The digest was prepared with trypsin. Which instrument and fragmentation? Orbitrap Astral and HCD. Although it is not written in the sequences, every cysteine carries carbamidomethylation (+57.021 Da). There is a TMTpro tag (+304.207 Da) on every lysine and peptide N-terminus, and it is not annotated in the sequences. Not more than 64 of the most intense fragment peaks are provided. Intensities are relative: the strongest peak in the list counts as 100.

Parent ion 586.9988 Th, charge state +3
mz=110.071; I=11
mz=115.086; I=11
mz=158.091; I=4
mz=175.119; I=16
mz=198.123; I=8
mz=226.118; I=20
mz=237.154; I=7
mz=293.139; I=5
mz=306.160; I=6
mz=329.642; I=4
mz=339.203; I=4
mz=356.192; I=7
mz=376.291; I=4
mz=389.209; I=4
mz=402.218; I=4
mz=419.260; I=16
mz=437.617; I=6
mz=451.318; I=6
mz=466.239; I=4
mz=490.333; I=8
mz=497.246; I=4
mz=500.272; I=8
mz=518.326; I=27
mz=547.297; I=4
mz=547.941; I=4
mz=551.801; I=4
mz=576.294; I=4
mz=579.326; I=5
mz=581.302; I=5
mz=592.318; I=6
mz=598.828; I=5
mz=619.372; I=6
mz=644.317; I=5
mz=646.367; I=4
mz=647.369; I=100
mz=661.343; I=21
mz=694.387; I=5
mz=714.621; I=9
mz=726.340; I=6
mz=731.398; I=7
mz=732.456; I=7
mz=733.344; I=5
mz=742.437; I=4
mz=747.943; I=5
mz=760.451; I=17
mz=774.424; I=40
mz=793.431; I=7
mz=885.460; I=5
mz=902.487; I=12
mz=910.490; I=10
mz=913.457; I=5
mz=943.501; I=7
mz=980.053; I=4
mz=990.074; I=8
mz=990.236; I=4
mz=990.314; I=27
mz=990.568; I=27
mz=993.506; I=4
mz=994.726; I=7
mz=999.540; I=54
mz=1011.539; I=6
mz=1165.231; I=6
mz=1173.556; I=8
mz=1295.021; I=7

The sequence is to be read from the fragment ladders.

The precursor, m/z 586.9988 with charge state 3+, has neutral mass 1757.975 Da.

Stepping through the y ions from the C-terminus, beginning from water plus a proton (19.018):
y1 175.119: +156.101 = R
y2 306.160: +131.041 = M
y4 547.297: +241.137 = a gap that may be L/I + Q (this step gives no order)
y5 661.343: +114.046 = N
y6 774.424: +113.081 = L/I
y7 902.487: +128.063 = Q
y8 999.540: +97.053 = P
What remains between the final y ion and the whole peptide (MH+)? 759.44 = a gap, not read here

Take a proton (1.007) as the start and read the b series from the N-terminus:
b1 419.260: +418.253 = N with the terminal +304.21
b2 518.326: +99.066 = V
b3 647.369: +129.043 = E
b4 760.451: +113.082 = L/I

Partial sequence: NVELPQLN(241.137 Da)MR. L stands for leucine or isoleucine, which have the same mass.

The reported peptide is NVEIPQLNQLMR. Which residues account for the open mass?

241.137 Da is QL, whose residues add up to 241.143.
Whole peptide: calculated 1757.978 Da, measured 1757.975.

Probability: 0.99
Annotation: 158.091 is y(1)-NH3 | 175.119 is y(1) | 198.123 is int. PQ-CO | 226.118 is int. PQ | 306.160 is y(2) | 339.203 is int. IPQ | 356.192 is int. QLN | 402.218 is y(3)-NH3 | 419.260 is b(1) | 490.333 is a(2) | 500.272 is y(8)(2+) | 518.326 is b(2) | 547.297 is y(4) | 581.302 is int. PQLNQ | 619.372 is a(3) | 644.317 is y(5)-NH3 | 647.369 is b(3) | 661.343 is y(5) | 694.387 is int. PQLNQL | 732.456 is a(4) | 742.437 is b(4)-H2O | 760.451 is b(4) | 774.424 is y(6) | 885.460 is y(7)-NH3 | 902.487 is y(7) | 999.540 is y(8)